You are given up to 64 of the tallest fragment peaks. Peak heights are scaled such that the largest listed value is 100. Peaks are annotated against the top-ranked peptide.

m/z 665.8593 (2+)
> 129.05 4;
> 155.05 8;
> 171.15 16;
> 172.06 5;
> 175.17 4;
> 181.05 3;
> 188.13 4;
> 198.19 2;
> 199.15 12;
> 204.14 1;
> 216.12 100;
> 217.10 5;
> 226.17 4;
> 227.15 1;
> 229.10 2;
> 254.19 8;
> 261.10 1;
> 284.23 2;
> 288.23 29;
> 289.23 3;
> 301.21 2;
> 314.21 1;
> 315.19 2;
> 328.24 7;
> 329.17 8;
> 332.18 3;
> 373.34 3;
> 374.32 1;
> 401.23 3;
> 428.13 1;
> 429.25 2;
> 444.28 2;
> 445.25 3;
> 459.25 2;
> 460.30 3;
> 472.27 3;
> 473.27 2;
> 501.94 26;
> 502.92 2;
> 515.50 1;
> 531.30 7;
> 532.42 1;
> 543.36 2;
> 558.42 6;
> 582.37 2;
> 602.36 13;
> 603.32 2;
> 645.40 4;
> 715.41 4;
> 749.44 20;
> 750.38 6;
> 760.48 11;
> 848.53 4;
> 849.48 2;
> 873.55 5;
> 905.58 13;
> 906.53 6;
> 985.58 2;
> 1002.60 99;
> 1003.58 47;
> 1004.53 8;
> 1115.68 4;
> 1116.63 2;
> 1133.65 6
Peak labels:
ion	m/z
y1 +R	175.17
y2 +L	288.23
y4 +GD	460.30
y5 +A	531.30
y6 +A	602.36
y7 +F	749.44
y8 +V	848.53
y9 +G	905.58
y10 +P	1002.60
y10²⁺	501.94
y11 +I	1115.68
y11²⁺	558.42
b2 +TN	216.12
b3 +I	329.17
b6 +PGV	582.37
y10-NH3	985.58
b2-H2O	198.19
b2-NH3	199.15
a2	188.13
a3	301.21
y5 isotope	532.42
y6 isotope	603.32
y7 isotope	750.38
y8 isotope	849.48
y9 isotope	906.53
y10 isotope	1003.58
y11 isotope	1116.63
Call: TNIPGVFAAGDLR
Chance of being right: 99%
Bond coverage: 10 of 12 | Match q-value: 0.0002 | Organism: Ruminiclostridium cellulolyticum | Measured neutral mass: 1329.704 Da

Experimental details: Conditions of this sample: organism: Ruminiclostridium cellulolyticum + Desulfovibrio vulgaris + Methanospirillum hungatei + Methanosaeta concilii; strain: H10 + Hildenborough + JF-1 + GP6; material: cells (quad-culture cell pellet); medium: modified VM medium with 10 g/L cellulose. Proteins were digested with trypsin. Instrument: LTQ Orbitrap Elite, HCD. MS2 resolution: low (0.5 m/z tolerance).